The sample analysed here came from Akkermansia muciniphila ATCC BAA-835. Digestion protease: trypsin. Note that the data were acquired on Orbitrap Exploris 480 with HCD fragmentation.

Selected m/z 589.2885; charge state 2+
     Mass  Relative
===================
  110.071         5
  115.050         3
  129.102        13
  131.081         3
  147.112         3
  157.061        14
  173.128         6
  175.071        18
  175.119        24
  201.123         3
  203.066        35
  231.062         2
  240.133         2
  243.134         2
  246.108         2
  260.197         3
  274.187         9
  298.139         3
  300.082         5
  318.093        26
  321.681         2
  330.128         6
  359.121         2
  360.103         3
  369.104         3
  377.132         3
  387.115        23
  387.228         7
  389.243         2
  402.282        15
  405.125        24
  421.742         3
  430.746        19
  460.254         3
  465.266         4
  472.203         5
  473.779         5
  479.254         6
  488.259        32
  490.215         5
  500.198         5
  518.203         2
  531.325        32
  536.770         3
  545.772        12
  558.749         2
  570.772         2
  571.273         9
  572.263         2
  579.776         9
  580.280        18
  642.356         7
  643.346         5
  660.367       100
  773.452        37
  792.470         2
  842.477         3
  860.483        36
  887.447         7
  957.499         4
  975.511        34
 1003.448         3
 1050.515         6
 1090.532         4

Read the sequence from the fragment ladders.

The 2+ precursor ion, m/z 589.2885, has neutral mass 1176.562 Da.

y ladder (C-terminus first), start = water + proton (19.018):
y1 175.119: +156.101 = R
y2 274.187: +99.068 = V
y3 402.282: +128.095 = K
y4 531.325: +129.043 = E
y5 660.367: +129.042 = E
y6 773.452: +113.085 = L/I
y7 860.483: +87.031 = S
y8 975.511: +115.028 = perhaps D
y9 1090.532: +115.021 = D
Remaining mass between the last y ion and MH+: 87.04 = S

b ions, from the N-terminus, starting at a proton (1.007):
b2 203.066: +202.059 = a gap, perhaps A + M, or C + V, or D + S
b3 318.093: +115.027 = perhaps D
b4 405.125: +87.032 = S
b ion 1003.448: +598.323 = a stretch that the mass alone does not identify
From the final b ion to the full peptide (MH+, water subtracted): 156.11 = R

Sequence with mass gaps: SD[gap 115.027]SLEEKVR. L stands for leucine or isoleucine, which have the same mass.

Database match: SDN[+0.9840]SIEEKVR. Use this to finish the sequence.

- N[+0.9840]: calculated 115.027, observed 115.027
The peptide's calculated mass is 1176.562 Da.

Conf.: near certain
Matched peaks:
y1: 175.119
y2: 274.187
y3: 402.282
y4: 531.325
y5: 660.367
y6: 773.452
y6++: 387.228
y7: 860.483
y7++: 430.746
y8: 975.511
y8++: 488.259
y9: 1090.532
y9++: 545.772
b2: 203.066
b3: 318.093
b4: 405.125
b9: 1003.448
y5-H2O: 642.356
y5-NH3: 643.346
y5-H2O++: 321.681
y7-H2O: 842.477
y7-H2O++: 421.742
y8-H2O: 957.499
y8-H2O++: 479.254
y9-H2O++: 536.770
b3-H2O: 300.082
b4-H2O: 387.115
b5-H2O: 500.198
a2: 175.071
a4: 377.132
parent-H2O++: 580.280
internal SI-CO: 173.128
internal SI: 201.123
internal DN[+0.9840]: 231.062
internal IE: 243.134